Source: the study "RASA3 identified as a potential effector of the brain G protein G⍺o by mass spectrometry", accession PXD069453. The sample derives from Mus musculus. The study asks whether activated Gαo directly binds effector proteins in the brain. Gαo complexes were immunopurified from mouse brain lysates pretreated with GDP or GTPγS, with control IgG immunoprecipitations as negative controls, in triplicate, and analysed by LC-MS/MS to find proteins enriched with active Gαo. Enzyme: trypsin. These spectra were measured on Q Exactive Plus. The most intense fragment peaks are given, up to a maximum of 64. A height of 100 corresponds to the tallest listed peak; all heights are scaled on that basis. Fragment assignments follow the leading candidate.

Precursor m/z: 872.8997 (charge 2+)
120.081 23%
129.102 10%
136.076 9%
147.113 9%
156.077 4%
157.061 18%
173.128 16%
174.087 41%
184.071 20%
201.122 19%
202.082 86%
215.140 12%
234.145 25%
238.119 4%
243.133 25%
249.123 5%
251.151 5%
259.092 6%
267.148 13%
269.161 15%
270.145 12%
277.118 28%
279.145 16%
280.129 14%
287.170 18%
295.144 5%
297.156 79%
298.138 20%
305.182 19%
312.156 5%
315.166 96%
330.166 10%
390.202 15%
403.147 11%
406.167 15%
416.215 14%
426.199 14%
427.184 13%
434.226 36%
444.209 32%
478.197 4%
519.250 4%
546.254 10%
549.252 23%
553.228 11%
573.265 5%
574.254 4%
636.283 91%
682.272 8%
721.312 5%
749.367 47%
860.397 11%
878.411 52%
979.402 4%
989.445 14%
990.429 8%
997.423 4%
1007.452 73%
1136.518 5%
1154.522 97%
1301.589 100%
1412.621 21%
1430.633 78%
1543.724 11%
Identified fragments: y11 (1301.589), y10 (1154.522), b3 (315.166), y6 (636.283), b2 (202.082), b3-H2O (297.156), y12 (1430.633), y9 (1007.452), y8 (878.411), y7 (749.367), a2 (174.087), y4 (434.226), b4 (444.209), EF internal (277.118), y2 (234.145), IE internal (243.133), y5 (549.252), imm F (120.081), y12-H2O (1412.621), b2-H2O (184.071), b3-NH3 (298.138), y3 (305.182), SI internal (201.122), a3 (287.170), SI-CO internal (173.128), IEF internal (390.202), y9-H2O (989.445), b4-H2O (426.199), y4-H2O (416.215), FF-CO internal (267.148), b4-NH3 (427.184), IE-CO internal (215.140), y13 (1543.724), EFFE internal (553.228), SDEA internal (403.147), y8-H2O (860.397), SIE internal (330.166), y1-H2O (129.102), y1 (147.113), y9-NH3 (990.429), EE internal (259.092), FF internal (295.144), y10-H2O (1136.518), b5-H2O (573.265), SIE-H2O internal (312.156), EF-CO internal (249.123), b8-NH3 (979.402), b5-NH3 (574.254)
Rank 1: NSIEFFEEISDEASK 99%
Precursor mass error: +0.5 ppm
Share of listed intensity explained: 90%
Protein match: Ankyrin-2 (Ank2, Q8C8R3)
Measured neutral mass: 1743.785 Da
Stretches of unproven order: N1-S2